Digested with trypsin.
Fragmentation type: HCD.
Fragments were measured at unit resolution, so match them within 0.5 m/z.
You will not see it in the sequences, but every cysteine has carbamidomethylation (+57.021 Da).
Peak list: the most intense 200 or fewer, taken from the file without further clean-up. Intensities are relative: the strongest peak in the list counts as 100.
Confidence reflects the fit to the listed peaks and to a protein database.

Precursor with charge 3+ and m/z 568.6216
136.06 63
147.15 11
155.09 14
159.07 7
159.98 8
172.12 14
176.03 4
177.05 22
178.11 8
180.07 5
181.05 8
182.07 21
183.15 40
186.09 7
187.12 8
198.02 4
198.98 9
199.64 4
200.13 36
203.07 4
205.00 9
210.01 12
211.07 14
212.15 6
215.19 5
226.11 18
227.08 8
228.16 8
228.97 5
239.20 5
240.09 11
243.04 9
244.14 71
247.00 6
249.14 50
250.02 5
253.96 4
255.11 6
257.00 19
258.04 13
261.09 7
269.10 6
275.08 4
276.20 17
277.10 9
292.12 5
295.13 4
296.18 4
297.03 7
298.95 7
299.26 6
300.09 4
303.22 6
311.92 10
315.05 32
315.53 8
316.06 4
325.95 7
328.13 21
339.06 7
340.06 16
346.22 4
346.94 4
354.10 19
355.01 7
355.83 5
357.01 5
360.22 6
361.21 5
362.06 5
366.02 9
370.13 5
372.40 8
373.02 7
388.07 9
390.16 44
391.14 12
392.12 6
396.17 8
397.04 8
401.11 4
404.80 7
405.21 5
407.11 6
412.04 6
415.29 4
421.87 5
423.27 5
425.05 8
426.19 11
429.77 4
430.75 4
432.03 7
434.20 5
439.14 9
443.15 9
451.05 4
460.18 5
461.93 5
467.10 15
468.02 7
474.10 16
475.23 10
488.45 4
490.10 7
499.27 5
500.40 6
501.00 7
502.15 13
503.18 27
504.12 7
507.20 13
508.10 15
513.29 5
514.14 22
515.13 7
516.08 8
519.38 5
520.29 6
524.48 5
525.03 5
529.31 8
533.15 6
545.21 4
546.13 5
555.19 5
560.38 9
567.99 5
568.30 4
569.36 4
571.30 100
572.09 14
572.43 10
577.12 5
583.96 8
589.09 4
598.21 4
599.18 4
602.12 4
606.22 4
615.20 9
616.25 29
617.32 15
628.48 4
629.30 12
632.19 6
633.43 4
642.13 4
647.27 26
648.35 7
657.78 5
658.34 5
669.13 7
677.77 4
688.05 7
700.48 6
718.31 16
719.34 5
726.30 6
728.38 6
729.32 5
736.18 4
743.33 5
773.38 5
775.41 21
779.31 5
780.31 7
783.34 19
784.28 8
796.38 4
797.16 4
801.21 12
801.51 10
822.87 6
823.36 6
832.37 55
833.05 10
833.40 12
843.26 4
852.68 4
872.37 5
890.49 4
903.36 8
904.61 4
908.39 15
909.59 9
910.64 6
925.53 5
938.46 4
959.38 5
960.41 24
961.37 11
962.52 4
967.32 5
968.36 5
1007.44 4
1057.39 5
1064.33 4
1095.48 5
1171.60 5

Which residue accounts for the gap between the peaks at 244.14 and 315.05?
The two peaks differ by 70.91; this matches alanine (A), residue mass 71.04.

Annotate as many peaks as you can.
147.15 y(1) +K | 244.14 y(2) +P | 315.05 y(3) +A | 443.15 y(4) +Q | 514.14 y(5) +A | 571.30 y(6) +G | 718.31 y(7) +F | 775.41 y(8) +G | 832.37 y(9) +G | 903.36 y(10) +A | 960.41 y(11) +G | 1057.39 y(12) +P | 1171.60 y(14) +GG | 405.21 b(3) +LYQ | 533.15 b(5) +GA | 647.27 b(7) +GG | 872.37 b(10) +PGA | 226.11 y(2)-H2O | 426.19 y(4)-NH3 | 629.30 b(7)-H2O | 783.34 b(9)-H2O | 249.14 a(2) | 136.06 Y immonium | 515.13 y(5) iso1 | 648.35 b(7) iso1 | 719.34 y(7) iso1 | 784.28 b(9)-H2O iso1 | 961.37 y(11) iso1

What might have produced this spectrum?
* LYQGAGGPGAGGFGAQAPK [0.99]